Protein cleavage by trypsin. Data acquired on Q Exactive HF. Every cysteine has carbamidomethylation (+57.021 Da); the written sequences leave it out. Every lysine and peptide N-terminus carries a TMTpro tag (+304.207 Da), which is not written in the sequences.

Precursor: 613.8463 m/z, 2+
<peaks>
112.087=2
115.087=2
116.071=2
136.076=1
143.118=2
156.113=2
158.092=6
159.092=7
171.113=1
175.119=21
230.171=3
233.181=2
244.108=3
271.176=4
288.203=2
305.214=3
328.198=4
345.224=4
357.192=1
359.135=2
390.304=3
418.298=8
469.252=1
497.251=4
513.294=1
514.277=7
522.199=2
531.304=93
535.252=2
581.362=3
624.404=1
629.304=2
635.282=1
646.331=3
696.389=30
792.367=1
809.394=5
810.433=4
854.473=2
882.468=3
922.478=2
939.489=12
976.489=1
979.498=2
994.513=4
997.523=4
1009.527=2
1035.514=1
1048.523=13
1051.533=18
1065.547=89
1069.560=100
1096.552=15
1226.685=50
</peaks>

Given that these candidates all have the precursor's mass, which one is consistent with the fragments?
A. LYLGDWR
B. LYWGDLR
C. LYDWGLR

Best fit: C

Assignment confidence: 0.99
What each peak is:
* 112.087 = imm. R-NH3
* 136.076 = imm. Y
* 158.092 = y1-NH3
* 159.092 = imm. W
* 175.119 = y1
* 271.176 = y2-NH3
* 288.203 = y2
* 305.214 = cleaved tag
* 328.198 = y3-NH3
* 345.224 = y3
* 357.192 = int(WGL)
* 359.135 = int(DWG)
* 390.304 = a1
* 418.298 = b1
* 513.294 = y4-H2O
* 514.277 = y4-NH3
* 522.199 = int(YDWG)
* 531.304 = y4
* 581.362 = b2
* 629.304 = y5-NH3
* 646.331 = y5
* 696.389 = b3
* 792.367 = y6-NH3
* 809.394 = y6
* 854.473 = a4
* 882.468 = b4
* 939.489 = b5
* 1226.685 = precursor